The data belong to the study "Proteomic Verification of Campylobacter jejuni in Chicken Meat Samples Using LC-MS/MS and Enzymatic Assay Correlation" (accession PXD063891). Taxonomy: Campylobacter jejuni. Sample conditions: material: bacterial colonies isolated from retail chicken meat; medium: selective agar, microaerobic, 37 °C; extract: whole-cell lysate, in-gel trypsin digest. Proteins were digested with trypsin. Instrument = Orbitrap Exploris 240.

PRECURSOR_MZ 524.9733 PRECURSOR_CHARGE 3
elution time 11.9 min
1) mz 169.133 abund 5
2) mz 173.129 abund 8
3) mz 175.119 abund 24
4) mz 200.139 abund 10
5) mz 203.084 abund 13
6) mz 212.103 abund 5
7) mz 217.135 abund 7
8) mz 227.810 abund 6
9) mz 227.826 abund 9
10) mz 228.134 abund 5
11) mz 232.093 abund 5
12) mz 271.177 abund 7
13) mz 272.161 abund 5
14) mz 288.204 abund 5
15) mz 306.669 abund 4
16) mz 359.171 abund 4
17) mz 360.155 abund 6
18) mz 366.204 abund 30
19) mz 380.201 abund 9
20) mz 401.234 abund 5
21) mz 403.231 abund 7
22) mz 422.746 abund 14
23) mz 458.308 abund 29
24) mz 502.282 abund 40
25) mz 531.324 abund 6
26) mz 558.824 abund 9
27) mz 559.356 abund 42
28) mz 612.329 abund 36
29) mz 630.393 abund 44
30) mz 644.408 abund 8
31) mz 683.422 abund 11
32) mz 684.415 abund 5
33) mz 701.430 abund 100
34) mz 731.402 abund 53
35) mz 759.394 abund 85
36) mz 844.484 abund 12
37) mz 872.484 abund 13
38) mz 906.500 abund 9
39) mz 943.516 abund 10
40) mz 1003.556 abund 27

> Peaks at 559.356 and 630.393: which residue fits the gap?
The distance between the peaks is 71.037, which fits the residue mass of alanine (A), 71.037.

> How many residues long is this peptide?
Peptide length = 14 residues.

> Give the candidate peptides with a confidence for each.
LMRPNFIAATGLLR [99%]

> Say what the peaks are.
175.119 [y1], 212.103 [int PN], 217.135 [a2], 271.177 [y2-NH3], 272.161 [int TGL], 288.204 [y2], 306.669 [b5++], 359.171 [int PNF], 380.201 [b6++], 401.234 [b3], 403.231 [int FIAA], 458.308 [y4], 559.356 [y5], 612.329 [b5], 630.393 [y6], 683.422 [y7-H2O], 701.430 [y7], 731.402 [a6], 759.394 [b6], 844.484 [a7], 872.484 [b7], 943.516 [b8]

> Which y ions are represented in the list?
y1, y2, y4, y5, y6 and y7.

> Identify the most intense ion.
The signal at m/z 701.430 is annotated y7: the last 7 residues (AATGLLR), charge 1+.

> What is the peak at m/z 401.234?
m/z 401.234 is assigned as b3, that is, the first 3 residues (LMR), charge 1+.